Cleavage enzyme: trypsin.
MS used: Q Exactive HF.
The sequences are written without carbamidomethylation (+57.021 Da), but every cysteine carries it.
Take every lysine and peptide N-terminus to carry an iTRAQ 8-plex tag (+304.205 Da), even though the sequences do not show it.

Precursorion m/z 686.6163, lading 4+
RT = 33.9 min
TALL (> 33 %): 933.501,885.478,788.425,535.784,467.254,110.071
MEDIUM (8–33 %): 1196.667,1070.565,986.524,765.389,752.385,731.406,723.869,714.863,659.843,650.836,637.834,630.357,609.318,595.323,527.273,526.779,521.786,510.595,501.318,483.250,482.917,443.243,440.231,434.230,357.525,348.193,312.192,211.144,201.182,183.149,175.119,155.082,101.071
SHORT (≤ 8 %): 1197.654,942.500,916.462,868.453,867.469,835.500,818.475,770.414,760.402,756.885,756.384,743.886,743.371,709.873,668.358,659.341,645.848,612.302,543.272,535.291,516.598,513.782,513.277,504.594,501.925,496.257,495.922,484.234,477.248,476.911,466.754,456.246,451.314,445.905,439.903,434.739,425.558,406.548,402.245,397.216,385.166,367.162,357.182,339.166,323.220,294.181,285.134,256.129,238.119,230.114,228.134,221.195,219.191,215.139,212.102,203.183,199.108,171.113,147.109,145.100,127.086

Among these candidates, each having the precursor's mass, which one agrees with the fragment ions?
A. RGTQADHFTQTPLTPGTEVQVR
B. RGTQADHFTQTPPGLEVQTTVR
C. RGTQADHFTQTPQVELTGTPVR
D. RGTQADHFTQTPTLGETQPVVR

A - RGTQADHFTQTPLTPGTEVQVR. b and y ions matched: 23 for A, 15 for B, 16 for C and 17 for D.

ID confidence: 0.99
Fragment assignments: imm(Q) 101.07; imm(H) 110.07; int(PG-CO) 127.09; int(PG) 155.08; int(TP-CO) 171.11; y1 175.12; int(PL-CO) 183.15; int(TP) 199.11; int(PL) 211.14; int(TQ-H2O) 212.10; int(LT) 215.14; int(VQ) 228.13; int(TQ) 230.11; int(TPG-H2O) 238.12; int(TPG) 256.13; int(HF) 285.13; int(TPL-H2O) 294.18; int(TPL) 312.19; b7^3 357.53; y3 402.25; b8^3 406.55; b9^3 440.23; y8^2 443.24; int(EVQV) 456.25; b6^2 467.25; b10^3 482.92; b10^3 13C 483.25; y4 501.32; b11^3 516.60; b7-H2O^2 526.78; b7-NH3^2 527.27; b7^2 535.78; b8^2 609.32; int(PGTEVQ) 612.30; y5 630.36; b9-H2O^2 650.84; b9^2 659.84; b10-H2O^2 714.86; b10^2 723.87; y6 731.41; b11-H2O^2 765.39; y7-H2O 770.41; y7 788.43; b5 818.48; y8-H2O 867.47; y8-NH3 868.45; y8 885.48; b6 933.50; y9 986.52; b7 1070.57; y11 1196.67